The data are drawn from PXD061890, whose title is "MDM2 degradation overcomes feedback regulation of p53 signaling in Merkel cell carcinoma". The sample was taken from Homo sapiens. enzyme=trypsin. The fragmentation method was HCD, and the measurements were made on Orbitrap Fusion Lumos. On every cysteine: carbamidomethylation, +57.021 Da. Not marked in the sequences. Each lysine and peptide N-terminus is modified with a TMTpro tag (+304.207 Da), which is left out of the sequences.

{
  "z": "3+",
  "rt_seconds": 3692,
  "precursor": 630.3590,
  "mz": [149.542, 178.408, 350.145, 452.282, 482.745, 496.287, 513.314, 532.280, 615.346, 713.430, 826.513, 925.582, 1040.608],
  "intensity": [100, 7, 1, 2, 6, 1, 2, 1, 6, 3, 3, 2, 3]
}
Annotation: {"350.15": "internal PHD", "452.28": "b1", "482.75": "b5^2", "496.29": "y4-NH3", "513.31": "y4", "532.28": "b6^2", "615.35": "b2", "713.43": "y6", "826.51": "y7", "925.58": "y8", "1040.61": "y9"}
Call: FYPHDVLSLPQIR (0.99)
Formula: C83[13C]7H138N20[15N]2O22
Calculated monoisotopic mass: 1888.0532 Da
Error: +1.1 ppm
Explained intensity: 22%
Bonds covered: 7 of 12
Residues whose order the peaks leave open: P3-H4, S8-L9, P10-R13